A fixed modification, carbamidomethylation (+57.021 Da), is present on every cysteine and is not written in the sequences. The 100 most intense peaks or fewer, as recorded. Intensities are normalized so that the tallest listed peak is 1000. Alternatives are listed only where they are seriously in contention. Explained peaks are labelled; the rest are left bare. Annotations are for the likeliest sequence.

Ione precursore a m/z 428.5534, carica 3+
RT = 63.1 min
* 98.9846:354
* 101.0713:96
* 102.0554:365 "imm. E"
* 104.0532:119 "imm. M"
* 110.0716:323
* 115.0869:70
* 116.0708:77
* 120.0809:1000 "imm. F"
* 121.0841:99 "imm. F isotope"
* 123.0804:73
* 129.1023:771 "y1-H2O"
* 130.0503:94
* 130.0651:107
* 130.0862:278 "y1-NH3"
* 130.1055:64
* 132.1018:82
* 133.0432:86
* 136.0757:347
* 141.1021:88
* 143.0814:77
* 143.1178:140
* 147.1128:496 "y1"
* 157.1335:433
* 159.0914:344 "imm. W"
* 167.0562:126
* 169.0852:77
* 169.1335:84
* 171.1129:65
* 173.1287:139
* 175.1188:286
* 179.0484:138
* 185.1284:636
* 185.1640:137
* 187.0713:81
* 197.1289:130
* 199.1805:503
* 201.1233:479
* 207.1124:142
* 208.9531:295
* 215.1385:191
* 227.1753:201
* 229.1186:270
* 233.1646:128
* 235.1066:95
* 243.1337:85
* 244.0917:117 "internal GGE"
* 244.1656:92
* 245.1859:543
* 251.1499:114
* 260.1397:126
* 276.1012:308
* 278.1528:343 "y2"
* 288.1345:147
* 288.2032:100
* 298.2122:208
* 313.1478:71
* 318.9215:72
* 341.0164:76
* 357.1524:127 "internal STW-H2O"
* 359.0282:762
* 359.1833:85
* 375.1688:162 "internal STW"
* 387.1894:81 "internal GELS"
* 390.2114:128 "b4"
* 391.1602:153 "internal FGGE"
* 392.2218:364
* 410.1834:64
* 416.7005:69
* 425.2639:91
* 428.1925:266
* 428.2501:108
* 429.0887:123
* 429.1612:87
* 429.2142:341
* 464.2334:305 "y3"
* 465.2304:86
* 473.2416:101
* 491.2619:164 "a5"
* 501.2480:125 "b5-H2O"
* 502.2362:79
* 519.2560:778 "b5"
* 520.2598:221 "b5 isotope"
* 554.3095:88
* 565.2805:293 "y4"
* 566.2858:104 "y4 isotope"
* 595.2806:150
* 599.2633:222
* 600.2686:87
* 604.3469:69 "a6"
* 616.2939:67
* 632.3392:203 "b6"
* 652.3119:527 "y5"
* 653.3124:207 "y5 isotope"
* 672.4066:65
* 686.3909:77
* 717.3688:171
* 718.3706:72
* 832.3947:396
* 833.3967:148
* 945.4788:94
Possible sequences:
1. KFGGELSTWMK | confident
Modified residues: none | Precursor error: +0.3 ppm | Intensity explained: 37% | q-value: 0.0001 | Measured neutral mass: 1282.638 Da | Order taken from the database: K1-G4

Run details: In terms of species, the sample is from Giardia lamblia ATCC 50803. Sample conditions: material: trophozoite cells; medium: TYI-S-33; strain: WB-C6; genotype: parental, metronidazole sensitive. The digesting enzyme was trypsin. Fragment spectra were generated by HCD and measured on Q Exactive Plus.